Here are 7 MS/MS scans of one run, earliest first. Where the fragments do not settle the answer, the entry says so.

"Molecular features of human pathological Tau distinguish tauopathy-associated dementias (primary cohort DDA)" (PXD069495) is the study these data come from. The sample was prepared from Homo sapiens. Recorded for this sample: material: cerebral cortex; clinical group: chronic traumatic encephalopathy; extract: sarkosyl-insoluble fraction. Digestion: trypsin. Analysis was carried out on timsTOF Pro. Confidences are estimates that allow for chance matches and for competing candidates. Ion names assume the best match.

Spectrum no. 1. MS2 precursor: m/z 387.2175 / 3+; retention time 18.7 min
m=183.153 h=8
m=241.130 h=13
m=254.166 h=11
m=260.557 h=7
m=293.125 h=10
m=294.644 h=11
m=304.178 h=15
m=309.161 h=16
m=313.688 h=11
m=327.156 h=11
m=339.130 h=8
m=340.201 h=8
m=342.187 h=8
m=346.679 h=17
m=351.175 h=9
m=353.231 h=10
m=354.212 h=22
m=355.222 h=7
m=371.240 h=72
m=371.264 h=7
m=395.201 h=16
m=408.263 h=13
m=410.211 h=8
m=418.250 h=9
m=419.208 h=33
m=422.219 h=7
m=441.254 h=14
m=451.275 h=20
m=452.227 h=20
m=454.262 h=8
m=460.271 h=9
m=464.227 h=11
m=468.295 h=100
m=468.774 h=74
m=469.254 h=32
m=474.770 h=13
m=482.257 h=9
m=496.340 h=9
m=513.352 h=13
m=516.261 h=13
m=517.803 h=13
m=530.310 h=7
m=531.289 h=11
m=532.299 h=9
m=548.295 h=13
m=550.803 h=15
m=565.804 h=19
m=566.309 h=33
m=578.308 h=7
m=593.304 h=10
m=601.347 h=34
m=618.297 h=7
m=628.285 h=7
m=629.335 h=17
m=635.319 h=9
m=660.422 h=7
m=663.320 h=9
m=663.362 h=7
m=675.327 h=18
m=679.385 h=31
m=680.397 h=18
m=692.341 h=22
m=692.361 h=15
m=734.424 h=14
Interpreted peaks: y4 468.295, y8++ 468.774, y3 371.240, PTRPN internal 566.309, TRPN internal 469.254, y6 679.385, y3-NH3 354.212, b7 692.341, y4-NH3 451.275, b7-NH3 675.327, b7++ 346.679, b8++ 395.201, b5++ 241.130, b5-NH3 464.227, y3-H2O 353.231, y7++ 418.250, y6++ 340.201, b6 578.308, PTRPNP internal 663.362
Top candidate: GS[Dehydrated]PTRPNPPVR (prob. 80%); GSPT[Dehydrated]RPNPPVR (prob. 5%); other (prob. 15%)
The peaks do not settle the modification site.
Source protein: Dihydropyrimidinase-related protein 3 (DPYSL3, Q14195)

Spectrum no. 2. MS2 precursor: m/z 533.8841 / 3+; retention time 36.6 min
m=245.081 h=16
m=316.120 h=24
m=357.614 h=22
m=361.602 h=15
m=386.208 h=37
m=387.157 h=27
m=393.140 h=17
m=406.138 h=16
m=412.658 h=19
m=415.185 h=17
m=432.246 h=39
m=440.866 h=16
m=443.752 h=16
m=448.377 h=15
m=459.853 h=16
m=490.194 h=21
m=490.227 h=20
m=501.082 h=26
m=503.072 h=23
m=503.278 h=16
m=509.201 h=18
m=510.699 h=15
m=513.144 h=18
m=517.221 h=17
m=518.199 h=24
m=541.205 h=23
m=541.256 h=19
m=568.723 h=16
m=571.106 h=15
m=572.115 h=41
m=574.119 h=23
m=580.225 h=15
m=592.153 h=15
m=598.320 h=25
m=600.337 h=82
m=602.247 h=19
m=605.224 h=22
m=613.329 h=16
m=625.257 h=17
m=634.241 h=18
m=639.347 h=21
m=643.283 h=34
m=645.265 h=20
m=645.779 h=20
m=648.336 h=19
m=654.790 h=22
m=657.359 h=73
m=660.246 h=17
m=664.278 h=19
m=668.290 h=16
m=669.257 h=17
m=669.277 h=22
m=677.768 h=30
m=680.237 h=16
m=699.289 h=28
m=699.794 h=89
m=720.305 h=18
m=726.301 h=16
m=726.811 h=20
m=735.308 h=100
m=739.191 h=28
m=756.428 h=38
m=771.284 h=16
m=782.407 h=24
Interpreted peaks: y6 600.337, y7 657.359, y4 432.246, y8 756.428, y13++ 699.289, y7-H2O 639.347, b5 571.106
Top candidate: MADEAVC[Propionamide]VGPAPTSK with an iron(III) ion in place of three protons (+52.911 Da) (unlocalised) (prob. 90%)
Source protein: Propionyl-CoA carboxylase alpha chain, mitochondrial (PCCA, P05165)

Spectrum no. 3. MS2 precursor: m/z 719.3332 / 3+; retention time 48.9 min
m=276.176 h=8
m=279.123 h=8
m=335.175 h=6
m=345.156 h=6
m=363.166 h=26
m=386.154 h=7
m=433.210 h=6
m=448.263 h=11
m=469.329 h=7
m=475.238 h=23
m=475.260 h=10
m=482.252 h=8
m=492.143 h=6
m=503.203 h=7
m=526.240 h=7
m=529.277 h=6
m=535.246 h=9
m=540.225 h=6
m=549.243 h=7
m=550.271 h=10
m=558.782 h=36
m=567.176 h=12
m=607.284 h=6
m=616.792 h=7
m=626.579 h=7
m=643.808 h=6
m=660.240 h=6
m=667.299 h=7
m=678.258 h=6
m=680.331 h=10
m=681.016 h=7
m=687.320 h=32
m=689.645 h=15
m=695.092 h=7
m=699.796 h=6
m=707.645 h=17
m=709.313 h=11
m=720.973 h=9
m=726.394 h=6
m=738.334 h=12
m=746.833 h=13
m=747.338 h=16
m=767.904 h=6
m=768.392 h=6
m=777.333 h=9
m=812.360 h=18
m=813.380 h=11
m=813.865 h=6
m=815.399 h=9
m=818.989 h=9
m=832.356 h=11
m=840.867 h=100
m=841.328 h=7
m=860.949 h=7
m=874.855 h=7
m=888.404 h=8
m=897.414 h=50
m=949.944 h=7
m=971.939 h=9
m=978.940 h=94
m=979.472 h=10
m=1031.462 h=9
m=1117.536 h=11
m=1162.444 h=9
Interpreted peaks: y14++ 840.867, y16++ 978.940, y15++ 897.414, y9++ 558.782, y5 687.320, b3 363.166, y3 475.238, y13++ 812.360, y12++ 13C 747.338, y12++ 746.833, y9-NH3++ 550.271, y15-H2O++ 888.404, b3-H2O 345.156, y10-H2O++ 607.284, a3 335.175
Top candidate: AQYLGMSC[Propionamide]DGPFKPDHYR (prob. 90%)
Modifications: propionamide on C8
Chemical formula: C95H138N26O28S2
Calculated mass: 2154.9615 Da
Explained intensity: 52%
Source protein: Adenosylhomocysteinase (AHCY, P23526)

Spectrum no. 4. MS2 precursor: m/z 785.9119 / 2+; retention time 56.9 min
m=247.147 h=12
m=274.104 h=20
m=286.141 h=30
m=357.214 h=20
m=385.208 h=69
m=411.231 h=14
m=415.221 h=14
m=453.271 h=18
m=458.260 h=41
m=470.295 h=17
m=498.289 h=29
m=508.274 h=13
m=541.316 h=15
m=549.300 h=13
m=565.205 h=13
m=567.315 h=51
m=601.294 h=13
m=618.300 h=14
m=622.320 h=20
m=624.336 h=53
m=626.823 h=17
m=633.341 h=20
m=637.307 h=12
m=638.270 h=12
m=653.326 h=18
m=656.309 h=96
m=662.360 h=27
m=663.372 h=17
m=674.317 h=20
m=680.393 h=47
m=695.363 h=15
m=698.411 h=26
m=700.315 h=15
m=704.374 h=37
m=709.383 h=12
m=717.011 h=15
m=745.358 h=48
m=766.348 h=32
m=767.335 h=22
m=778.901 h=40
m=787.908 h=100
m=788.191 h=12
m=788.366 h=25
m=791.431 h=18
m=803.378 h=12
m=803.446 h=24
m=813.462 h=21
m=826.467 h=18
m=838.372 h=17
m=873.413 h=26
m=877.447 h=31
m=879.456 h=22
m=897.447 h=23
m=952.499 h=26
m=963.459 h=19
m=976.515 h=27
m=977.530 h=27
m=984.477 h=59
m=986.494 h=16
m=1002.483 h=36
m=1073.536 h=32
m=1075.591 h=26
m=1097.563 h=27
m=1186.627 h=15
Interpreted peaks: b4 385.208, b6-H2O 567.315, y6 745.358, b7-H2O 680.393, y4 458.260, y9 1073.536, b3 286.141, b5 498.289, y7 873.413, b7 698.411, a4 357.214, b8 826.467, a5 470.295, y8 986.494, y10 1186.627, DVIS internal 415.221
Top candidate: LGDVISIQP[Oxidation]C[Propionamide]PDVK (prob. 70%); other (prob. 30%)

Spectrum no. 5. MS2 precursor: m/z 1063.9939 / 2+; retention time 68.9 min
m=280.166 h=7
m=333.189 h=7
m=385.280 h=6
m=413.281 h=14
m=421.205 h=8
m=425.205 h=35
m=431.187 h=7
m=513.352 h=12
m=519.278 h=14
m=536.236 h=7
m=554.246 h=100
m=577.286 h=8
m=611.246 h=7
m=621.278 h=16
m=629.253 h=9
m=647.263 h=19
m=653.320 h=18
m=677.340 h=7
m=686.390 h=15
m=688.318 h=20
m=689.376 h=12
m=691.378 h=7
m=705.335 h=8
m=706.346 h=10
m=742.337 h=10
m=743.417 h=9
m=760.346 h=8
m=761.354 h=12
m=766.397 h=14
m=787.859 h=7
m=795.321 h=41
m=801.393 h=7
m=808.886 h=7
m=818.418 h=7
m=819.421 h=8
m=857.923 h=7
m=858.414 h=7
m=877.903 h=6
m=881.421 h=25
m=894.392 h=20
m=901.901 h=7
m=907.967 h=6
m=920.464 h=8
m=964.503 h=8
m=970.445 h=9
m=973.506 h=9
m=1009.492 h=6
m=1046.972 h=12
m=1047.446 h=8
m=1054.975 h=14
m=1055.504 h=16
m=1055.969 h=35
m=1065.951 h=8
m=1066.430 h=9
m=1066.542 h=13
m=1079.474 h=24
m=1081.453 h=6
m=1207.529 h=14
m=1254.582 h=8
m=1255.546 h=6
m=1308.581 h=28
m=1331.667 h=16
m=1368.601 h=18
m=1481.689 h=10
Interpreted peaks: y6 795.321, y11 1308.581, y9 1079.474, y7 894.392, b7-H2O 688.318, y5 621.278, y10 1207.529, b9 920.464, y3 333.189, b8-H2O 801.393, y15++ 877.903
Top candidate: GALMAN[Deamidated]FLTQGQVC[Propionamide]C[Propionamide]NGTR (prob. 75%); GALMANFLTQGQVC[Propionamide]C[Propionamide]NGTR selected as M+1 (prob. 10%); other (prob. 15%)
A deamidated peptide is hard to tell from a heavier isotope of the unmodified one.
Source protein: 4-trimethylaminobutyraldehyde dehydrogenase (ALDH9A1, P49189)

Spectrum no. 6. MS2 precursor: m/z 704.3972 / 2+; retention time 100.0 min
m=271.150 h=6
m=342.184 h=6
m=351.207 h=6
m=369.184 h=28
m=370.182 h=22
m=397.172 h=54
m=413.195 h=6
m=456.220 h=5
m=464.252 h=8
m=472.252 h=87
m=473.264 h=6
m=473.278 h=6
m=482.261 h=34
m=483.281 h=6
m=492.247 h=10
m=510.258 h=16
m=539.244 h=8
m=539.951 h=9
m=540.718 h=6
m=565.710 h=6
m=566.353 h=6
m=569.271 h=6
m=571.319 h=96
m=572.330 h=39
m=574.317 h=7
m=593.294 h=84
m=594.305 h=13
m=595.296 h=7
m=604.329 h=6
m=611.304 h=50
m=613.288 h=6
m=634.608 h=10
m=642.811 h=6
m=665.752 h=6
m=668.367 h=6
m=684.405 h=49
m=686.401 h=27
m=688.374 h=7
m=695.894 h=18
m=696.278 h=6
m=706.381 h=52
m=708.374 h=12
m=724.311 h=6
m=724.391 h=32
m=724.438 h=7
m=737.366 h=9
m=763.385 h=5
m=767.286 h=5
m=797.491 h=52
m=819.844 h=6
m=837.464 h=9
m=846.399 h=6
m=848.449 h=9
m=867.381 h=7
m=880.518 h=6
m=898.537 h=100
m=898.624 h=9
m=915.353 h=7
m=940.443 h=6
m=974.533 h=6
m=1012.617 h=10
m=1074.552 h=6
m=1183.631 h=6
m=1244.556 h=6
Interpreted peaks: y8 898.537, y5 571.319, y4 472.252, b6-H2O 593.294, b4 397.172, y7 797.491, b7-H2O 706.381, b6 611.304, y6 684.405, a5 482.261, b7 724.391, b5 510.258, b5-H2O 492.247, b8 837.464, y8-H2O 880.518
Top candidate: [Glu->pyro-Glu]-EGDLITLLVPEAR (prob. 70%); other (prob. 30%)

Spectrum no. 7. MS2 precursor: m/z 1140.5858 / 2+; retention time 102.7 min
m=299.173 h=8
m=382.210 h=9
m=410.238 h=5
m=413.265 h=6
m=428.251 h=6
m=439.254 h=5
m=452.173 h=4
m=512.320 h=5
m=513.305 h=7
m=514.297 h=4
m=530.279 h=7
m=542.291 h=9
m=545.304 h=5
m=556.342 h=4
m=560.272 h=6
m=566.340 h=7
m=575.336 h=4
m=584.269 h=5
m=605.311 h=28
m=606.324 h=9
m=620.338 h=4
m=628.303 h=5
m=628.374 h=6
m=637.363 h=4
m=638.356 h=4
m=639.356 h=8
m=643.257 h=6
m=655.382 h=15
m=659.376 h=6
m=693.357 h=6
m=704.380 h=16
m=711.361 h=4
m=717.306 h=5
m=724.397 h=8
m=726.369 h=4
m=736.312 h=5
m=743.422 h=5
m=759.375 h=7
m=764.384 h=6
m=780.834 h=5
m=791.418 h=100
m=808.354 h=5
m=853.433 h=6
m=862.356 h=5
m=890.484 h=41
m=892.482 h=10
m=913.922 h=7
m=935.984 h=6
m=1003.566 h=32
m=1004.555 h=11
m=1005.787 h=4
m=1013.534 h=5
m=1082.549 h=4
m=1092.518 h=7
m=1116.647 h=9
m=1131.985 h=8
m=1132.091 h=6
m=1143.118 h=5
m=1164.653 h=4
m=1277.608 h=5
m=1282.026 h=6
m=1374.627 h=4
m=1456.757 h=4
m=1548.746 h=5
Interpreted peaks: y7 791.418, y8 890.484, y9 1003.566, y5 605.311, y6 704.380, b7 655.382, y10 1116.647, b3 299.173, b8-H2O 724.397, b5 513.305, b6-H2O 566.340, b9-H2O 853.433, precursor-NH3++ 1132.091, b13 1277.608, b11 1013.534, b7-NH3 638.356, b7-H2O 637.363
Top candidate: INALTAASEAAC[Trioxidation]LIVSVDETIK (prob. 40%); other (prob. 60%)